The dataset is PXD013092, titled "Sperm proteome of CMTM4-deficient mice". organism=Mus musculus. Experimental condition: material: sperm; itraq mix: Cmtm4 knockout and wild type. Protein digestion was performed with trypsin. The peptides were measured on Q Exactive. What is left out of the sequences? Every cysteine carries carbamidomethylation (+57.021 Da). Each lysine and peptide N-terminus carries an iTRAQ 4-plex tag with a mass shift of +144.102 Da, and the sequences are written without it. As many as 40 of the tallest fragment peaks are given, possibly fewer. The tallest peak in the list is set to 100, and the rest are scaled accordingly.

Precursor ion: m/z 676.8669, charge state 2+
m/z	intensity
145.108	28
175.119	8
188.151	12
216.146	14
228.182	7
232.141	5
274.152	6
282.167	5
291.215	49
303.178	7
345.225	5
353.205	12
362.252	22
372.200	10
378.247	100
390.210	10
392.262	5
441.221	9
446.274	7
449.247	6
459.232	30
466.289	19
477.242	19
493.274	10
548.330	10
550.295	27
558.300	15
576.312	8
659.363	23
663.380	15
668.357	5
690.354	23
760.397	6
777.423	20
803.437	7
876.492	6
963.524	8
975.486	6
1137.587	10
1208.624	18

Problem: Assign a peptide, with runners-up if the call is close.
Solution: ASSSVNLGDSK
Confidence: 99%
Next best: n/a

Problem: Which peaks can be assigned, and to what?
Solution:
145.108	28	whole tag
175.119	8	unassigned
188.151	12	a1
216.146	14	b1
228.182	7	unassigned
232.141	5	unassigned
274.152	6	unassigned
282.167	5	unassigned
291.215	49	y1
303.178	7	b2
345.225	5	unassigned
353.205	12	unassigned
362.252	22	unassigned
372.200	10	b3-H2O
378.247	100	y2
390.210	10	b3
392.262	5	unassigned
441.221	9	unassigned
446.274	7	unassigned
449.247	6	a4
459.232	30	b4-H2O
466.289	19	unassigned
477.242	19	b4
493.274	10	y3
548.330	10	unassigned
550.295	27	y4
558.300	15	b5-H2O
576.312	8	b5
659.363	23	unassigned
663.380	15	y5
668.357	5	prec-NH3++
690.354	23	b6
760.397	6	y6-NH3
777.423	20	y6
803.437	7	b7
876.492	6	y7
963.524	8	y8
975.486	6	b9
1137.587	10	y10
1208.624	18	unassigned

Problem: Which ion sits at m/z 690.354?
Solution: At m/z 690.354: b6, corresponding to the first 6 residues (ASSSVN), charge 1+.

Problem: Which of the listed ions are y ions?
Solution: y1, y2, y3, y4, y5, y6, y7, y8 and y10.

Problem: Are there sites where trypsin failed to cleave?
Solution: Missed sites: 0.